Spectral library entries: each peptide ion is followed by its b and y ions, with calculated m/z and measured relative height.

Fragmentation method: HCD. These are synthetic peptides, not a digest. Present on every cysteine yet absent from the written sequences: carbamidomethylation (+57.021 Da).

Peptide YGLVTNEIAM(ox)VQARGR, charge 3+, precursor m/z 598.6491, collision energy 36
175.119 : 8 (y1); 221.092 : 76 (b2); 232.140 : 8 (y2); 334.176 : 52 (b3); 343.706 : 4 (y6²⁺);
417.224 : 4 (y7²⁺); 452.743 : 10 (y8²⁺); 459.279 : 4 (y4); 509.285 : 16 (y9²⁺); 573.806 : 10 (y10²⁺);
587.337 : 4 (y5); 630.828 : 28 (y11²⁺); 681.351 : 100 (y12²⁺); 686.406 : 2 (y6); 730.886 : 48 (y13²⁺);
787.428 : 10 (y14²⁺); 815.938 : 28 (y15²⁺)

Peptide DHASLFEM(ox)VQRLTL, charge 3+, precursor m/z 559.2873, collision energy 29
132.102 : 69 (y1); 233.150 : 45 (y2); 253.093 : 50 (b2); 315.700 : 3 (y5²⁺); 324.130 : 29 (b3);
336.161 : 6 (b6²⁺); 346.234 : 3 (y3); 365.235 : 5 (y6²⁺); 400.682 : 15 (b7²⁺); 411.162 : 26 (b4);
438.752 : 5 (y7²⁺); 474.200 : 30 (b8²⁺); 502.335 : 32 (y4); 523.734 : 4 (b9²⁺); 524.246 : 57 (b5);
630.393 : 100 (y5); 633.350 : 2 (y10²⁺); 665.814 : 74 (b11²⁺); 671.315 : 61 (b6); 722.356 : 35 (b12²⁺);
729.462 : 68 (y6); 772.880 : 21 (b13²⁺); 800.357 : 55 (b7); 876.497 : 25 (y7); 947.393 : 29 (b8);
1005.540 : 7 (y8); 1046.461 : 3 (b9)

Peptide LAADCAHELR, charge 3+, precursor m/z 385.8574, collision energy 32
175.119 : 44 (y1); 185.128 : 22 (b2); 277.656 : 34 (y4²⁺); 288.203 : 67 (y2); 313.174 : 13 (y5²⁺);
393.190 : 55 (y6²⁺); 417.246 : 51 (y3); 450.703 : 56 (y7²⁺); 486.222 : 45 (y8²⁺); 491.227 : 3 (b9²⁺);
521.740 : 20 (y9²⁺); 554.305 : 100 (y4); 625.342 : 84 (y5); 785.372 : 53 (y6); 900.399 : 44 (y7);
971.436 : 7 (y8)

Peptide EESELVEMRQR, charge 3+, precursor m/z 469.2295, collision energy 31
175.119 : 7 (y1); 259.092 : 3 (b2); 295.663 : 20 (y4²⁺); 303.178 : 2 (y2); 360.185 : 18 (y5²⁺);
409.719 : 44 (y6²⁺); 466.261 : 82 (y7²⁺); 530.782 : 31 (y8²⁺); 574.298 : 100 (y9²⁺); 590.319 : 2 (y4);
638.819 : 7 (y10²⁺); 719.362 : 2 (y5); 818.430 : 2 (y6)

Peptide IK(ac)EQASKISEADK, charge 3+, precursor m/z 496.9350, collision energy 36
147.113 : 71 (y1); 262.140 : 48 (y2); 284.197 : 54 (b2); 333.177 : 53 (y3); 395.719 : 9 (y7²⁺);
413.239 : 20 (b3); 462.219 : 18 (y4); 538.783 : 17 (y10²⁺); 549.251 : 100 (y5); 603.304 : 27 (y11²⁺);
612.335 : 7 (b5); 662.336 : 87 (y6); 688.357 : 81 (y12²⁺); 699.367 : 6 (b6); 790.430 : 25 (y7);
827.462 : 15 (b7); 877.463 : 52 (y8); 948.500 : 57 (y9); 1076.558 : 23 (y10)